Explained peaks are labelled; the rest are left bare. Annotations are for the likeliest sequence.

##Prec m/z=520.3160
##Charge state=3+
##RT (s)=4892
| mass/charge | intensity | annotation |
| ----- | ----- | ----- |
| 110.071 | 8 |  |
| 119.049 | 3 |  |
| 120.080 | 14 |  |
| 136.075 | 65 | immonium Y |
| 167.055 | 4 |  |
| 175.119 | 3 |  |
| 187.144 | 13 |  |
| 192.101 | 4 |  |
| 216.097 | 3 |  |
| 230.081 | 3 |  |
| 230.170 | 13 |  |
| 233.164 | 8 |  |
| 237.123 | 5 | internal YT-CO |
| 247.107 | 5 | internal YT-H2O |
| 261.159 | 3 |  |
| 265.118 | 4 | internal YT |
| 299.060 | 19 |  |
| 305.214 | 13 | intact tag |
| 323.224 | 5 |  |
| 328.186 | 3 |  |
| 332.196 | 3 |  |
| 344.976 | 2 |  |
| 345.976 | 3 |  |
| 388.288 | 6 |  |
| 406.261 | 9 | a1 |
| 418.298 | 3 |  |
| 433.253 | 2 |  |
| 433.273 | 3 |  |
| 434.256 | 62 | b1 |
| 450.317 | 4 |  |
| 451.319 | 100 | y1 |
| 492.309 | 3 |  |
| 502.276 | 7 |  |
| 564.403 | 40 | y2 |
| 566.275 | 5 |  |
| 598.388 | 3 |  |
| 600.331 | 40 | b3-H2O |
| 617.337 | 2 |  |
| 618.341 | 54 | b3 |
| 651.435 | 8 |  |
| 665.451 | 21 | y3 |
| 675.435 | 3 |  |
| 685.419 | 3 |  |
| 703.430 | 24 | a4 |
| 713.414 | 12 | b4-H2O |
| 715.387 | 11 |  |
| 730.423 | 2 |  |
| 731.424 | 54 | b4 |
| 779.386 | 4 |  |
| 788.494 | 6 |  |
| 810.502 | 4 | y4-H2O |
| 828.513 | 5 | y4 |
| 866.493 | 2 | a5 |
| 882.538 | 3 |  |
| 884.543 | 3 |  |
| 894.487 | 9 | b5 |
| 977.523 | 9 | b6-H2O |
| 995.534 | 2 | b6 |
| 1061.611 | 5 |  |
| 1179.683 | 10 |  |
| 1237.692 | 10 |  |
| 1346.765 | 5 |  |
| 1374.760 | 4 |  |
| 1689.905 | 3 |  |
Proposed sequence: (tmtpro)-EPSLYTIK(tmtpro) (almost certain, 99%)
Modifications: a TMTpro tag on the N-terminus and a TMTpro tag on K8; Theoretical neutral mass: 1557.9263 Da; Mass error: -0.1 ppm; Share of listed intensity explained: 70%; Cleavages seen: 6 of 7; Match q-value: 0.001; Protein: Coatomer subunit zeta-2 (Copz2, Q9JHH9); Residues: 35-42; Organism: Mus musculus; Neutral mass: 1557.926 Da; Stretches of unproven order: P2-S3

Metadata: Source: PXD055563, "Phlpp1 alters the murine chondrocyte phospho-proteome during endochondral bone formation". Biological source: Mus musculus. Experimental condition: material: chondrocytes; extract: total protein (unenriched); fraction: 09. Proteolysis: trypsin. Instrument used: Orbitrap Fusion Lumos.